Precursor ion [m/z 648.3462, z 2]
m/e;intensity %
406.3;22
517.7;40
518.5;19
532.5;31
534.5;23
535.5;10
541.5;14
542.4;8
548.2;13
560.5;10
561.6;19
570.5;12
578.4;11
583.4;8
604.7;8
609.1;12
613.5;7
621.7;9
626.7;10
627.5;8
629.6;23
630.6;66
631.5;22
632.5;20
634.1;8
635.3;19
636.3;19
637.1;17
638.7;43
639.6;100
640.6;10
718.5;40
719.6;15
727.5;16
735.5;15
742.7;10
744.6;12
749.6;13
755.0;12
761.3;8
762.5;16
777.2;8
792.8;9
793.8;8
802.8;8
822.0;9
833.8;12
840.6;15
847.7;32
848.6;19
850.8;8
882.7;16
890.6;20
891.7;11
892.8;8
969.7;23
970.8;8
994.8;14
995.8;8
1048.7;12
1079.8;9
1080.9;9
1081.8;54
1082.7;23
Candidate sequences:
* LTSFEALQSATK: 99%
Neutral mass: 1294.678 Da | Order taken from the database: L1-T2, A6-L7, S9-A10, T11-K12
Fragment ions:
- y4, 406.3
- y5, 534.5
- y5+i, 535.5
- y10^2, 541.5
- b5-18, 560.5
- b5, 578.4
- precursor-18^2, 639.6
- y7, 718.5
- y7+i, 719.6
- b7-18, 744.6
- b7, 762.5
- y8, 847.7
- y8+i, 848.6
- b8, 890.6
- b8+i, 891.7
- y9, 994.8
- y9+i, 995.8
- b10, 1048.7
- y10, 1081.8
- y10+i, 1082.7

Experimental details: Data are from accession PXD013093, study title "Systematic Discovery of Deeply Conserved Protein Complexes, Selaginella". The sample originates from Selaginella moellendorffii. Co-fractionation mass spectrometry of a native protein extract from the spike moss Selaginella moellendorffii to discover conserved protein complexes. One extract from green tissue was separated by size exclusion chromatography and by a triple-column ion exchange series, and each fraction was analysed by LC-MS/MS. The sample was digested using trypsin. Instrument: Orbitrap Fusion Lumos. Expect fragment mass errors of up to 0.5 m/z.